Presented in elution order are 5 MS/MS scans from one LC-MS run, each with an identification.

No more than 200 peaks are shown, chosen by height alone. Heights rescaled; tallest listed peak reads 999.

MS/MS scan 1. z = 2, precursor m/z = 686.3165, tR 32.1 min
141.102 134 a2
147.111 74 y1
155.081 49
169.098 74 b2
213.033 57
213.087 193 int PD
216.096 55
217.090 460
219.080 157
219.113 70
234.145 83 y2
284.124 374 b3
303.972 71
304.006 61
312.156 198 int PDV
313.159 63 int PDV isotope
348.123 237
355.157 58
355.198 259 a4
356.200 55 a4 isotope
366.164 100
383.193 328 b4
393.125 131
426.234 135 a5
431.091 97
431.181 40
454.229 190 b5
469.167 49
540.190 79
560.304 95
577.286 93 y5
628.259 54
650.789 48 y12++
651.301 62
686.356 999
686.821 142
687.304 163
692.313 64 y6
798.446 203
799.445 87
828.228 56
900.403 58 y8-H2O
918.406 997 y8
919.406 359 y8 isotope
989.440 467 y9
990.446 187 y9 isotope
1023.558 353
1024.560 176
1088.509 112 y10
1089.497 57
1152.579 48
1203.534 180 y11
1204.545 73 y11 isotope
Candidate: APDVAPEDVDESK
Probability correct: 99%
Mass error: -1.2 ppm | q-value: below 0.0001

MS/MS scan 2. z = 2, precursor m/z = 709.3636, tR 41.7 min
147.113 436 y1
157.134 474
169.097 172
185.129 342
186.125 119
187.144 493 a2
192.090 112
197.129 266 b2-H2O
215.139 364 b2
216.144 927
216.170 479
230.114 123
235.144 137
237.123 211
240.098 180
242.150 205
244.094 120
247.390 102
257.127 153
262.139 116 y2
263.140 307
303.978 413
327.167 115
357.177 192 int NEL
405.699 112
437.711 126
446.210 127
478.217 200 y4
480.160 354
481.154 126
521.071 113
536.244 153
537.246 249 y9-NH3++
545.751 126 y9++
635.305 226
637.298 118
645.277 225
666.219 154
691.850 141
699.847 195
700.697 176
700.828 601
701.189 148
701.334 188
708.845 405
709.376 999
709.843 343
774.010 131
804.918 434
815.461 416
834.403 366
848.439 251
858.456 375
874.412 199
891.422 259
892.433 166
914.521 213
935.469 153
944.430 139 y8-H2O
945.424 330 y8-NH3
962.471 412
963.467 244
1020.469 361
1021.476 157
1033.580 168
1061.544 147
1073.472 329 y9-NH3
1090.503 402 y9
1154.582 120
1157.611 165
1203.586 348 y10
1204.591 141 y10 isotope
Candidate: ITIQQNELSEDK
Probability correct: 90%
Mass error: +2.1 ppm | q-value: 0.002

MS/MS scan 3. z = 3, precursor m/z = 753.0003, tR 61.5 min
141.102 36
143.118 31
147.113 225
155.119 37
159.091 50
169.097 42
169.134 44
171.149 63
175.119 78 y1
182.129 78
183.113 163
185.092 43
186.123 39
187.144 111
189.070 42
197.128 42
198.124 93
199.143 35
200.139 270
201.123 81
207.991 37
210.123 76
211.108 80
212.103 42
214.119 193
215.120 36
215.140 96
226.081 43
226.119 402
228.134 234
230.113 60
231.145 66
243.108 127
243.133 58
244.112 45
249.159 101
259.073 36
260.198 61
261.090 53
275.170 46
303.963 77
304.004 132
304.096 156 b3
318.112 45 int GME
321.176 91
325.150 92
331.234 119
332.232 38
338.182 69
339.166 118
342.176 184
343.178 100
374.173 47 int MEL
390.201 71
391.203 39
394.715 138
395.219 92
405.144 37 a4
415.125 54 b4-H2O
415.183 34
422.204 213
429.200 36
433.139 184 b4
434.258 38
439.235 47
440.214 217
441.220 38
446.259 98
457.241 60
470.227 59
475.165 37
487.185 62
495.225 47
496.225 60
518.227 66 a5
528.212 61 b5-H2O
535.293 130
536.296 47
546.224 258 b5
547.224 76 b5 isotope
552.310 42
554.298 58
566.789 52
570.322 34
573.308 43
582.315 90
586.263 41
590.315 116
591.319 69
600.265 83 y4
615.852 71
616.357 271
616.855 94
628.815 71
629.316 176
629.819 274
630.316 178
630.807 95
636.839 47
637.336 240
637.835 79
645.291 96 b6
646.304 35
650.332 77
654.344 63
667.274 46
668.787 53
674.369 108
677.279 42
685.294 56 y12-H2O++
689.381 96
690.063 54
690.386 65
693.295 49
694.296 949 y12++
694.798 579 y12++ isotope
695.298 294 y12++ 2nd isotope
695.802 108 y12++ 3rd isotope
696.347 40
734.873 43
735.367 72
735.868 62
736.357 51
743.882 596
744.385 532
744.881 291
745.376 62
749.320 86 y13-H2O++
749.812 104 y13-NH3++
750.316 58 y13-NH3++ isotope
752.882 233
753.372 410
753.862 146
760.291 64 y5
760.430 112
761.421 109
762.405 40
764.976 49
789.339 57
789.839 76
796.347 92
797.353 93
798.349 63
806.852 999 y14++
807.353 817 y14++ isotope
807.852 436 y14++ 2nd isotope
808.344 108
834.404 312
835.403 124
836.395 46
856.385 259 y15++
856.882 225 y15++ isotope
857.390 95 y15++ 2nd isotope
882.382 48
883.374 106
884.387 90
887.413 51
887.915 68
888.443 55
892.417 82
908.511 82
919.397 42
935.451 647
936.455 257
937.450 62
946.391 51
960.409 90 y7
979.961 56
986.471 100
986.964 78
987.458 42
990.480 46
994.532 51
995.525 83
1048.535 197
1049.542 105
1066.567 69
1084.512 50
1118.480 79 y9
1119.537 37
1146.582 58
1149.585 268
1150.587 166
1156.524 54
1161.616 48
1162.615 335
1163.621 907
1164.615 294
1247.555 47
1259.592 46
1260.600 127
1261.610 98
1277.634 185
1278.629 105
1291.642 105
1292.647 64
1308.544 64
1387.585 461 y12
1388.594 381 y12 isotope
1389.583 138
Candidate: DGMELVPQPGDSASLC(+57.02)QC(+57.02)HR
Probability correct: 99%
Mass error: +3.1 ppm | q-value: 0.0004

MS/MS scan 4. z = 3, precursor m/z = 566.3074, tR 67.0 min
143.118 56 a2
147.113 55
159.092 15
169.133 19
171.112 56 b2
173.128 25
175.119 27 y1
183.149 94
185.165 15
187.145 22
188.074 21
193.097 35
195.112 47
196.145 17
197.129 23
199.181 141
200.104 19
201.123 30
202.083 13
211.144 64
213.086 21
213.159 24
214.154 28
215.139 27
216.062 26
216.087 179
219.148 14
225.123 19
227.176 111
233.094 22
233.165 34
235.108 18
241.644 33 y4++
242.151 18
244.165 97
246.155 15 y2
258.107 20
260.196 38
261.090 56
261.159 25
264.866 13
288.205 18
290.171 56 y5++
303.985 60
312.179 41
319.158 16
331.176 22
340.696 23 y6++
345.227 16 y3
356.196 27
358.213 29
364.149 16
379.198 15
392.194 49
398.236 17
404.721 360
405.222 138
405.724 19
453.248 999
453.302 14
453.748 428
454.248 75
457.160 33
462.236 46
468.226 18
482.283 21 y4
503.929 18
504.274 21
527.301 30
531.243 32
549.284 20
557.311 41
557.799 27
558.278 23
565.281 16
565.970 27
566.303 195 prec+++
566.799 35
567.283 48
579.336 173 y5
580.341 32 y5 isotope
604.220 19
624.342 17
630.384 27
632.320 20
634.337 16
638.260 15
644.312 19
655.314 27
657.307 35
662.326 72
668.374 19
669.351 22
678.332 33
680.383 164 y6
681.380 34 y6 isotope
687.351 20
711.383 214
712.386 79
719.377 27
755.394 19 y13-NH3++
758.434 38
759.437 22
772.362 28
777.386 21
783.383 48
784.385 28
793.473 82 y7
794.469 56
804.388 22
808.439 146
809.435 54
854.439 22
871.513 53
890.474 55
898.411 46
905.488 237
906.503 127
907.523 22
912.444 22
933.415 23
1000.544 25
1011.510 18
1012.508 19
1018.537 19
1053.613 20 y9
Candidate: VAQETDFLITPHVAR
Probability correct: 90%
Mass error: +3.5 ppm | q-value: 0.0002

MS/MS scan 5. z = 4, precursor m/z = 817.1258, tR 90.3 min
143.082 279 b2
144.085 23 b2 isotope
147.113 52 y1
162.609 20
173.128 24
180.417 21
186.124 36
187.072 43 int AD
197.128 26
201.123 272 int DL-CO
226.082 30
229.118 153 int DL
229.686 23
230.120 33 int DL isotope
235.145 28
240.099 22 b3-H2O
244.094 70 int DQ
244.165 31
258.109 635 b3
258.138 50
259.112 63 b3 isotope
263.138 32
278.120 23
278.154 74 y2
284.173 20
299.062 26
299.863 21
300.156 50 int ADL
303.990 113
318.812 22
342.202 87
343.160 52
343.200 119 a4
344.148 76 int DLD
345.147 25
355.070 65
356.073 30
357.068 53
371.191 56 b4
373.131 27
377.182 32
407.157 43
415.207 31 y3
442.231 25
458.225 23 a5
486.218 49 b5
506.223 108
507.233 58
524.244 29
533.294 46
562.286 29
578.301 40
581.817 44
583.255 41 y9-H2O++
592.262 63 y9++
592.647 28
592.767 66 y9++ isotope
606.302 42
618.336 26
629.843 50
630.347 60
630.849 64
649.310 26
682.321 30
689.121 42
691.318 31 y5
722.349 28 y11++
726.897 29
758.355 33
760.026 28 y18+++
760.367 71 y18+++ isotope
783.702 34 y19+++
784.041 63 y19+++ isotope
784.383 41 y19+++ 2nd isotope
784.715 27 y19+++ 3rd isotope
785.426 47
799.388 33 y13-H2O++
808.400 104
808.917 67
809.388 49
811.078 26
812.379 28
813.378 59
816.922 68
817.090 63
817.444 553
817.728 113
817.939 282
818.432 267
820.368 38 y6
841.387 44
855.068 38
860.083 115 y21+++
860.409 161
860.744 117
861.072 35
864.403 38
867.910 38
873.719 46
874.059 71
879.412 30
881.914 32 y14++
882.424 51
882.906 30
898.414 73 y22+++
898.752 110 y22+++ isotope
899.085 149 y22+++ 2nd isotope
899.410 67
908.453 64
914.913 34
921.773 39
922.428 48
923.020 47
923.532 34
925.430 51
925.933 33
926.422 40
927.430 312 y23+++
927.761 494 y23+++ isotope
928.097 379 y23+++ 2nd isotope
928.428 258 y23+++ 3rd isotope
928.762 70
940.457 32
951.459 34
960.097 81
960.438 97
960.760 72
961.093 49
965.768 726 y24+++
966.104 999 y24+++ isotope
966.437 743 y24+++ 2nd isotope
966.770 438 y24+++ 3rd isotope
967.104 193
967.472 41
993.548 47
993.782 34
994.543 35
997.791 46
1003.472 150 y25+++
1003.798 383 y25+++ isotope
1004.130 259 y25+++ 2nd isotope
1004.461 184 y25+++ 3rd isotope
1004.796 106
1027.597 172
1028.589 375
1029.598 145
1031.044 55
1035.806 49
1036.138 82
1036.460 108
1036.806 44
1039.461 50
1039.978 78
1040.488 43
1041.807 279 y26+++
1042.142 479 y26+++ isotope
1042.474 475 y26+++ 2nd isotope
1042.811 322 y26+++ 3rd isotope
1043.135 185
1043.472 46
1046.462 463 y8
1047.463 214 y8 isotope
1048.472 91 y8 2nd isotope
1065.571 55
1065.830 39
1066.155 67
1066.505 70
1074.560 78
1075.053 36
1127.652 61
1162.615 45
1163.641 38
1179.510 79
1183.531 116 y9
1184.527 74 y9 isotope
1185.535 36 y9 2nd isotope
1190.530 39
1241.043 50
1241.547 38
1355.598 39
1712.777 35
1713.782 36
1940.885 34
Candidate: AADLDSDQTATREEFTAFLHPEEFEHMK
Probability correct: 99%
Mass error: +2.2 ppm | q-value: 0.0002

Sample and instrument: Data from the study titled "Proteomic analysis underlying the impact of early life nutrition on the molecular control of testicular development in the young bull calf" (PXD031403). Sample species: Bos taurus. Testis tissue homogenized, digested with PreOmics iST kit; label-free DDA on Q Exactive HF-X with M-Class UPLC, C18 column, 85 min gradient. Sample conditions: material: testes parenchyma. Digested with trypsin. Precursor fragmentation: HCD.